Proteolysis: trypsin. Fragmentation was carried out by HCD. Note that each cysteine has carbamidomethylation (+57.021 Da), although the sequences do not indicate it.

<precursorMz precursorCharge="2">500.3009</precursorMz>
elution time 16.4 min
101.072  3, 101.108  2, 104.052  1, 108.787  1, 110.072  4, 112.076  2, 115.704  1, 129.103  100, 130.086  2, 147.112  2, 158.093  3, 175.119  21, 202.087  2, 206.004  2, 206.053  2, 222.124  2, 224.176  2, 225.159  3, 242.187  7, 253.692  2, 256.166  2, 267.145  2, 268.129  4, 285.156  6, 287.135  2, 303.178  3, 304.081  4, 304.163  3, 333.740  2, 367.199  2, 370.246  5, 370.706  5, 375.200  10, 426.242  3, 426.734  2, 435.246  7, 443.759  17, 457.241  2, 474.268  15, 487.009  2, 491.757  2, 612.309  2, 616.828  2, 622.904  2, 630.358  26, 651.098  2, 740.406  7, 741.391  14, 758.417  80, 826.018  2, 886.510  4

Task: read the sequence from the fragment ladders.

Neutral mass 998.587 Da (precursor m/z 500.3009, 2+).

From the C-terminus, the y series, with water plus one proton (19.018) as its origin:
y1 175.119: +156.101 = R
y2 304.163: +129.044 = E
y3 375.200: +71.037 = A
y4 474.268: +99.068 = V
y(n) 630.358: +156.090 = a gap (could be R, or G + V, in either order)
y(n) 758.417: +128.059 = Q
y(n) 886.510: +128.093 = K
How far from the last y ion to MH+? 113.08 = L/I

b ladder, read from the N-terminal end, beginning with a proton (1.007):
b2 242.187: +241.180 = a gap (could be K + L/I, in either order)
b3 370.246: +128.059 = Q

Combined: LKQ{156.090}VAER. These steps give only the mass of each gap. Mass does not tell L from I, so L stands for either.

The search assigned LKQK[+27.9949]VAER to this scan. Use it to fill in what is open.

- K[+27.9949]: calculated 156.090, observed 156.090
Whole peptide: calculated 998.587 Da, measured 998.587.

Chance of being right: 0.90
Annotated peaks: imm Q = 101.072, imm K = 101.108, y1-NH3 = 158.093, y1 = 175.119, b2-H2O = 224.176, b2-NH3 = 225.159, b2 = 242.187, internal K[+27.9949]V = 256.166, internal QK[+27.9949] = 285.156, y2-NH3 = 287.135, y2 = 304.163, b3 = 370.246, y6-H2O^2 = 370.706, y3 = 375.200, y7-NH3^2 = 435.246, y7^2 = 443.759, y4-NH3 = 457.241, y4 = 474.268, y5 = 630.358, y6-H2O = 740.406, y6-NH3 = 741.391, y6 = 758.417, y7 = 886.510